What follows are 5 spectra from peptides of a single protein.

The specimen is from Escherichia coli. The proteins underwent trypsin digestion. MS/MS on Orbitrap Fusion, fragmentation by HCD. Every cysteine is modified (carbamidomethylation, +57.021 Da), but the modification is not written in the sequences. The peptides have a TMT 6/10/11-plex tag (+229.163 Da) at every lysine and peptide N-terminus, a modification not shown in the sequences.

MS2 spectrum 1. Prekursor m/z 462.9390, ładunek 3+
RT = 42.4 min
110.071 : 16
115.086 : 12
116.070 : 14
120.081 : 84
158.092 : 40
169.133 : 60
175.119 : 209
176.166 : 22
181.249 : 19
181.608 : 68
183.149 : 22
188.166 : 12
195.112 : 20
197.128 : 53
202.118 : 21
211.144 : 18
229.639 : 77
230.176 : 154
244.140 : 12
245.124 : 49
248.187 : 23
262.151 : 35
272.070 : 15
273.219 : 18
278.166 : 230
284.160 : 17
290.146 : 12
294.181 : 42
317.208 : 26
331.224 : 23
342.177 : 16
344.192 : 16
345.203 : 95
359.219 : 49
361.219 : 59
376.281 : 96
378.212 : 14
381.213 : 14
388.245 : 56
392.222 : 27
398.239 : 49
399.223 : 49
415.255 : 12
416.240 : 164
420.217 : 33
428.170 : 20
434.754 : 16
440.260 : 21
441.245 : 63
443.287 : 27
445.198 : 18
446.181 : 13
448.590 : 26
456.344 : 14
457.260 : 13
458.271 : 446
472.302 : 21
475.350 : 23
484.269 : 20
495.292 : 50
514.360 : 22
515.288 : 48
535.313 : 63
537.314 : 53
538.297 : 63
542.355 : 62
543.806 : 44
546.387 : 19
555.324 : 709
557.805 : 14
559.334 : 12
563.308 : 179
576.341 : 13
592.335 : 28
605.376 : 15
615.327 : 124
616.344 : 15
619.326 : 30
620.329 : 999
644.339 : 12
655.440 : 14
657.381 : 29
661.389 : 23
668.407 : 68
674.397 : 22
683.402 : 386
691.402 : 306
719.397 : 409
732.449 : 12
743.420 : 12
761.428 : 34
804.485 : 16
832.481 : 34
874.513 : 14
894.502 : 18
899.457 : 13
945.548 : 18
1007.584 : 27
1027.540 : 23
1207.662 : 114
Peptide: DAFGVLPPVSR (0.99)
Ion assignments: 175.12 y1, 262.15 y2, 361.22 y3, 458.27 y4, 229.64 y4++, 555.32 y5, 278.17 y5++, 668.41 y6, 620.33 b4, 719.40 b5, 832.48 b6, 158.09 y1-NH3, 244.14 y2-H2O, 245.12 y2-NH3, 344.19 y3-NH3, 440.26 y4-H2O, 441.25 y4-NH3, 537.31 y5-H2O, 538.30 y5-NH3, 804.49 a6, 457.26 parent-NH3+++, 169.13 internal-PV-CO, 183.15 internal-LP-CO, 195.11 internal-PP, 197.13 internal-PV, 211.14 internal-LP, 284.16 internal-PVS, 294.18 internal-PPV, 381.21 internal-PPVS, 120.08 Imm-F

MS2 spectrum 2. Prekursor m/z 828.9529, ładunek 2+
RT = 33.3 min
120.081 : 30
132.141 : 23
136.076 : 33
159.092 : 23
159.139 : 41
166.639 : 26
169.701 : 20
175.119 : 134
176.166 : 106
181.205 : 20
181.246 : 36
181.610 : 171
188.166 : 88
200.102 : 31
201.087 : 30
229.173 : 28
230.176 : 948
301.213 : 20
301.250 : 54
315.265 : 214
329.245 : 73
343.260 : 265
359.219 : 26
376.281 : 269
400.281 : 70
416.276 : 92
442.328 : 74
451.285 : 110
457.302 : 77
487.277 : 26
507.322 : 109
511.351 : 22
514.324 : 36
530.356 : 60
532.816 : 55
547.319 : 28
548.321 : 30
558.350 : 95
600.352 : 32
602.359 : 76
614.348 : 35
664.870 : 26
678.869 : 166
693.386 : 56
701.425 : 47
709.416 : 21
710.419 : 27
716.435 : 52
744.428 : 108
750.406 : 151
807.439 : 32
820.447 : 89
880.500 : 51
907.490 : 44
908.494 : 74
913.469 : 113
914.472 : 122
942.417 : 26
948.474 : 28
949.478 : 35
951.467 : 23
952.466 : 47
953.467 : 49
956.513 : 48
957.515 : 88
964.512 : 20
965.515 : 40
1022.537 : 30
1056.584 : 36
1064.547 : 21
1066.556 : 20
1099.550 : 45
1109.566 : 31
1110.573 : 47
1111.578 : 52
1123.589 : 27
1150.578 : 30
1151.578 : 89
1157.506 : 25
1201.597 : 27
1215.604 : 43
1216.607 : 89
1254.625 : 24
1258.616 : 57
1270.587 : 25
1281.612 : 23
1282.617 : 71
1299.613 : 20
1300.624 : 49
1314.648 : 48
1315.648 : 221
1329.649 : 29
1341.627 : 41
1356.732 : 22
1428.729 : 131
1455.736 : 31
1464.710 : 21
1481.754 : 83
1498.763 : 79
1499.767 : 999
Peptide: IGGTWYGGEMK (0.99)
Ion assignments: 376.28 y1, 507.32 y2, 693.39 y4, 750.41 y5, 913.47 y6, 1099.55 y7, 1314.65 y10, 343.26 b1, 400.28 b2, 457.30 b3, 558.35 b4, 744.43 b5, 907.49 b6, 964.51 b7, 1150.58 b9, 1281.61 b10, 315.27 a1, 530.36 a4, 716.44 a5, 820.45 parent-NH3++, 136.08 Imm-Y, 159.09 Imm-W, 914.47 y6 iso1

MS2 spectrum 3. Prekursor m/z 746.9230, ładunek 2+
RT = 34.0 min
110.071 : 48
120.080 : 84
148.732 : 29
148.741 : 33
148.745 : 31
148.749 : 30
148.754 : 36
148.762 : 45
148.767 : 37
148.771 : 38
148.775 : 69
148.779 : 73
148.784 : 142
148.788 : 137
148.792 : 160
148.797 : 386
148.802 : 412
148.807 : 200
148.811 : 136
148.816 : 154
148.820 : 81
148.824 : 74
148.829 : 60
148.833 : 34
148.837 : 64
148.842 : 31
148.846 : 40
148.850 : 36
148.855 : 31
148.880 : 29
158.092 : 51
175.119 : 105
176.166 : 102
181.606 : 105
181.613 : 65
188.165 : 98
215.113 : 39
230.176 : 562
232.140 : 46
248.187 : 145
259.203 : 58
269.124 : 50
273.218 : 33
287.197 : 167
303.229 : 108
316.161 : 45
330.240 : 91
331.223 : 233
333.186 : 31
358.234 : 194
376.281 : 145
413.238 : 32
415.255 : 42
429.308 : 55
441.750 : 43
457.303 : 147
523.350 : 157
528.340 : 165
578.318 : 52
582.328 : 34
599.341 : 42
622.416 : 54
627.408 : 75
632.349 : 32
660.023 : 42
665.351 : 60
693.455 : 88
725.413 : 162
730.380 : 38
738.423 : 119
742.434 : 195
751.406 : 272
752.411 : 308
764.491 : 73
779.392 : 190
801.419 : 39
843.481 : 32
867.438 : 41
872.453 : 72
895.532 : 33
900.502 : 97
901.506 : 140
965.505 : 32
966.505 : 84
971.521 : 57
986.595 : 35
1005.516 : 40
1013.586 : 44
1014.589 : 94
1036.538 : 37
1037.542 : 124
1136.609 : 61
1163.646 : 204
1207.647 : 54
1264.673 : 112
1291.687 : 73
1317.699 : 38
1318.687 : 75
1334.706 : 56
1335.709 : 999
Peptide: GAVAVDTGIFTGR (0.99)
Ion assignments: 175.12 y1, 232.14 y2, 333.19 y3, 751.41 y7, 965.51 y9, 1036.54 y10, 287.20 b1, 358.23 b2, 457.30 b3, 528.34 b4, 627.41 b5, 742.43 b6, 843.48 b7, 900.50 b8, 1013.59 b9, 158.09 y1-NH3, 215.11 y2-NH3, 316.16 y3-NH3, 632.35 y6-H2O, 330.24 a2, 429.31 a3, 120.08 Imm-F

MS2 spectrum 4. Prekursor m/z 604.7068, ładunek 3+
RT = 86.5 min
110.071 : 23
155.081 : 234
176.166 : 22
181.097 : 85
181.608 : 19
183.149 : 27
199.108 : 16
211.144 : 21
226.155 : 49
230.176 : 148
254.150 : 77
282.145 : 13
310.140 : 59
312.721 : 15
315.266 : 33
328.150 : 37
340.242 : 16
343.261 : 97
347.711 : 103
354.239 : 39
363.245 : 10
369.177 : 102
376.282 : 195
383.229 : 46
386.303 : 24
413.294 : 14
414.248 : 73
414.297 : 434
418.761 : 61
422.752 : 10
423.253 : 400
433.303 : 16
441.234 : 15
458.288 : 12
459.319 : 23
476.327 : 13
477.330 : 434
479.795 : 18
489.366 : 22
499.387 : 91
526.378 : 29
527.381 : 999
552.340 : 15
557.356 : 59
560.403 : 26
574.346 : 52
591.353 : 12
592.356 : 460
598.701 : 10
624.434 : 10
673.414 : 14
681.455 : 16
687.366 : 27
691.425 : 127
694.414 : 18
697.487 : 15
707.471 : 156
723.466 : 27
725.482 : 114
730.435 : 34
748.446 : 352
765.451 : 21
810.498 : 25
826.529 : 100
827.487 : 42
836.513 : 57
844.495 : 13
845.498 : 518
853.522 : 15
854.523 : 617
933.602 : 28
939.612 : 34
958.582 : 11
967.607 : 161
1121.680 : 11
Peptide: LAIPTELPGVDTK (0.99)
Ion assignments: 376.28 y1, 477.33 y2, 592.36 y3, 691.43 y4, 748.45 y5, 845.50 y6, 423.25 y6++, 958.58 y7, 479.80 y7++, 343.26 b1, 414.30 b2, 527.38 b3, 624.43 b4, 725.48 b5, 854.52 b6, 967.61 b7, 1121.68 b9, 459.32 y2-H2O, 574.35 y3-H2O, 673.41 y4-H2O, 730.44 y5-H2O, 827.49 y6-H2O, 414.25 y6-H2O++, 707.47 b5-H2O, 836.51 b6-H2O, 315.27 a1, 386.30 a2, 499.39 a3, 697.49 a5, 826.53 a6, 939.61 a7, 598.70 parent-H2O+++, 155.08 internal-PG, 181.10 internal-PT-H2O, 183.15 internal-IP-CO, 199.11 internal-PT, 211.14 internal-IP, 254.15 internal-PGV, 310.14 internal-PTE-H2O, 328.15 internal-PTE, 369.18 internal-PGVD, 383.23 internal-AIPT, 441.23 internal-IPTE

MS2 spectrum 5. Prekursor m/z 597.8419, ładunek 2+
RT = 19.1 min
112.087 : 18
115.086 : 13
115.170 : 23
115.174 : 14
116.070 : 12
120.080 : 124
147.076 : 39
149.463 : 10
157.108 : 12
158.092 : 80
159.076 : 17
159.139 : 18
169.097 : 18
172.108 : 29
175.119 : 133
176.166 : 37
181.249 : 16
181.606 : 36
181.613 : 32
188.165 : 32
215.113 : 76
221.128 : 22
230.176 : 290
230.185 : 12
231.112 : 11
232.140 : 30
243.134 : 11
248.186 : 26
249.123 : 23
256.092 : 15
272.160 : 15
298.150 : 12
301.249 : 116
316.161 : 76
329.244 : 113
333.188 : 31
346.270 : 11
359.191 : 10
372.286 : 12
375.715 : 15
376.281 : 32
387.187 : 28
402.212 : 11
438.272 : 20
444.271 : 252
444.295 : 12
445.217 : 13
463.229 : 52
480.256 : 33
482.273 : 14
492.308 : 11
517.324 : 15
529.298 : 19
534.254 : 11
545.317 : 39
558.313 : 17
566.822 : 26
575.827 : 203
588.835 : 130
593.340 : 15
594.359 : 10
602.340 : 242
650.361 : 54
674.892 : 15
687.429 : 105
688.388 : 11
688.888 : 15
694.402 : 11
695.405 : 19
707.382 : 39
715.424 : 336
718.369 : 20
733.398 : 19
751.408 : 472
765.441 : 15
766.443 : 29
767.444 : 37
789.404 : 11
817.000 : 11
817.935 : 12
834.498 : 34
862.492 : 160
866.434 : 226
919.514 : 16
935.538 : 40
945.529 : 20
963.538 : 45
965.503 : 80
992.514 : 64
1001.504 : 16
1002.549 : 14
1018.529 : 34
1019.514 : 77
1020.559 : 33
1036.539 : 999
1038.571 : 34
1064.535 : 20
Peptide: VDTGIFTGR (0.99)
Ion assignments: 175.12 y1, 232.14 y2, 333.19 y3, 480.26 y4, 593.34 y5, 650.36 y6, 751.41 y7, 866.43 y8, 329.24 b1, 444.27 b2, 545.32 b3, 602.34 b4, 715.42 b5, 862.49 b6, 963.54 b7, 1020.56 b8, 157.11 y1-H2O, 158.09 y1-NH3, 215.11 y2-NH3, 316.16 y3-NH3, 463.23 y4-NH3, 733.40 y7-H2O, 945.53 b7-H2O, 1002.55 b8-H2O, 301.25 a1, 517.32 a3, 687.43 a5, 834.50 a6, 935.54 a7, 588.84 parent-H2O++, 159.08 internal-TG, 221.13 internal-FT-CO, 231.11 internal-FT-H2O, 249.12 internal-FT, 272.16 internal-TGI, 387.19 internal-DTGI, 112.09 Imm-R-NH3, 120.08 Imm-F

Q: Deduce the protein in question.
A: Phosphoenolpyruvate carboxykinase (ATP) (pckA, Q8X733).

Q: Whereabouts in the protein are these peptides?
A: GAVAVDTGIFTGR (53-65), VDTGIFTGR (57-65), IGGTWYGGEMK (202-212), DAFGVLPPVSR (363-373), LAIPTELPGVDTK (480-492).

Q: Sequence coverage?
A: 48 of 540 residues (9%).